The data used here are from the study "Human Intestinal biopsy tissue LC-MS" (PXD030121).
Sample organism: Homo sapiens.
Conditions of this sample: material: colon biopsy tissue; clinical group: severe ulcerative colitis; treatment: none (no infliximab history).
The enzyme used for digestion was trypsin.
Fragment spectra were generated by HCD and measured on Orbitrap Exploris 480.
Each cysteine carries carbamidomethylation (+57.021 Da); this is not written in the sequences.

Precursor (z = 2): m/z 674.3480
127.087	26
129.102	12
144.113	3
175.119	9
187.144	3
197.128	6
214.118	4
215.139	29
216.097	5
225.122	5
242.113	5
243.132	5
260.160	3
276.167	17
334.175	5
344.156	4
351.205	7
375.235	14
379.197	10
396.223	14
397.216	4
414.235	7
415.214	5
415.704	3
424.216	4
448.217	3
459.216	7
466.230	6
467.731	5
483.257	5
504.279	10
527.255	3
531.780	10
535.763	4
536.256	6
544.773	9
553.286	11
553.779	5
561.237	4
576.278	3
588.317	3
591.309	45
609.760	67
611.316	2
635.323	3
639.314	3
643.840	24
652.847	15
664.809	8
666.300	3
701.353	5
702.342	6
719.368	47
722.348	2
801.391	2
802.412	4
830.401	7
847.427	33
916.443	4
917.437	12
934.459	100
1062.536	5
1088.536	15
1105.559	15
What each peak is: 175.119 is y1 +R; 276.167 is y2 +T; 375.235 is y3 +V; 504.279 is y4 +E; 591.309 is y5 +S; 719.368 is y6 +Q; 847.427 is y7 +Q; 424.216 is y7(2+); 934.459 is y8 +S; 467.731 is y8(2+); 1105.559 is y9 +K(carb); 553.286 is y9(2+); 243.132 is b2 +EI; 414.235 is b3 +K(carb); 379.197 is b6(2+) +SQQ; 701.353 is y6-H2O; 702.342 is y6-NH3; 830.401 is y7-NH3; 415.214 is y7-H2O(2+); 415.704 is y7-NH3(2+); 916.443 is y8-H2O; 917.437 is y8-NH3; 459.216 is y8-NH3(2+); 1088.536 is y9-NH3; 544.773 is y9-NH3(2+); 225.122 is b2-H2O; 396.223 is b3-H2O; 483.257 is b4-H2O; 611.316 is b5-H2O; 215.139 is a2; 216.097 is int SQ; 344.156 is int SQQ
Best match: EIK(carb)SQQSEVTR
Estimated probability: 90%
Could also be: none
Mods: carbamylation on K3
Mass error: +1.8 ppm
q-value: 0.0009
Source protein: SH3 domain-binding glutamic acid-rich-like protein 3 (SH3BGRL3, Q9H299)
Protein's organism: Homo sapiens
Precursor neutral mass: 1346.681 Da
Stretches of unproven order: E1-I2